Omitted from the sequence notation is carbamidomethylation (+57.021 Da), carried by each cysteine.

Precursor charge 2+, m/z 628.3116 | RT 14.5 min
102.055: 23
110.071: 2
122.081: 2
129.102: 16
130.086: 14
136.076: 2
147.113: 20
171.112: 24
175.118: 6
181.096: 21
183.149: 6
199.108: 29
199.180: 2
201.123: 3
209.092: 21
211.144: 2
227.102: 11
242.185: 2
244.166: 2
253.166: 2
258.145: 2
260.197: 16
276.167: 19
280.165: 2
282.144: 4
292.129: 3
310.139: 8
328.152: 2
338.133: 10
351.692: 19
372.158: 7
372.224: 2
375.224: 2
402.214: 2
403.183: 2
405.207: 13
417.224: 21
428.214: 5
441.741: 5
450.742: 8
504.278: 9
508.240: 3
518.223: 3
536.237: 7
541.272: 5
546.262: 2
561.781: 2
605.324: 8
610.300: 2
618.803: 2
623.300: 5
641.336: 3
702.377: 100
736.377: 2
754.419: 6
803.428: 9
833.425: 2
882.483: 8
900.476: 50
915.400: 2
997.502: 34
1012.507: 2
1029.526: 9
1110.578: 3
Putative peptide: EPEPTPTVETR
Assignment confidence: very strong, 99%
Lower-ranked matches: nothing close
Molecular formula: C53H86N14O21
Calculated mass: 1254.6092 Da
Precursor error: -0.4 ppm
Backbone bonds with an ion: 9 of 10
From protein: Monocarboxylate transporter 8 (SLC16A2, P36021)
Location: 76-86
Observed mass: 1254.609 Da
Marked peaks:
102.055,a1
175.118,y1
199.108,a2
201.123,internal-TV
209.092,b2-18
227.102,b2
276.167,y2
328.152,a3
338.133,b3-18
351.692,y6^2
402.214,y7^2
405.207,y3
441.741,y8-18^2
450.742,y8^2
504.278,y4
536.237,b5-18
605.324,y5
623.300,internal-PEPTPT
702.377,y6
803.428,y7
900.476,y8
1029.526,y9

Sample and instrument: The specimen is from Homo sapiens. Precursors were fragmented using HCD.